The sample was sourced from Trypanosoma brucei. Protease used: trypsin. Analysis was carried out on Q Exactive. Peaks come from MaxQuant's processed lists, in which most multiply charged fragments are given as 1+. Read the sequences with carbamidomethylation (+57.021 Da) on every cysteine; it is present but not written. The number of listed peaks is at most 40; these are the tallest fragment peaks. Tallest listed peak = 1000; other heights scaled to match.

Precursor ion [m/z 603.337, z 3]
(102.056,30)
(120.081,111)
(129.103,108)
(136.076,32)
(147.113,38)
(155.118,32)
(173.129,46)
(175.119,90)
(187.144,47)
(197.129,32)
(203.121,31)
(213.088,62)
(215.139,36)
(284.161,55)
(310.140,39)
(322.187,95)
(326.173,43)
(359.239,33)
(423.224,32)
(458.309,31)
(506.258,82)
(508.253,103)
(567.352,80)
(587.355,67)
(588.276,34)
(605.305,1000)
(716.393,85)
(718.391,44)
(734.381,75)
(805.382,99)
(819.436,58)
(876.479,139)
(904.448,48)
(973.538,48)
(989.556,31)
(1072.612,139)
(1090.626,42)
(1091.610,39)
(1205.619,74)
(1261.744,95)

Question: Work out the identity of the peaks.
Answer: {"y1 +R": 175.12, "y2 +F": 322.19, "y4 +GE": 508.25, "y5 +P": 605.31, "y6 +I": 718.39, "y7 +T": 819.44, "b5": 567.35, "b8 +PPD": 876.48, "b9 +I": 989.56, "b10 +T": 1090.63, "y5-NH3": 588.28, "b10-H2O": 1072.61, "int. IT-CO": 187.14, "int. IT-H2O": 197.13, "int. PD": 213.09, "int. IT": 215.14, "int. PPD": 310.14, "int. LPD": 326.17, "int. PDLP": 423.22, "E immonium": 102.06, "F immonium": 120.08}

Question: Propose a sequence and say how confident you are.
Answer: KLPDLPPDITIPGEFR
Posterior probability: 99%

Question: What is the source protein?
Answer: Uncharacterized protein (Tb08.26A17.50, Q57XG2), residues 180 to 195 (other genes whose proteins hold it: 2).

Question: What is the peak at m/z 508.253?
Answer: m/z 508.253 is assigned as y4, that is, the last 4 residues (GEFR), charge 1+.

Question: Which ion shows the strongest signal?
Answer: The ion y5 gives the peak at m/z 605.305; it corresponds to the last 5 residues (PGEFR), charge 1+.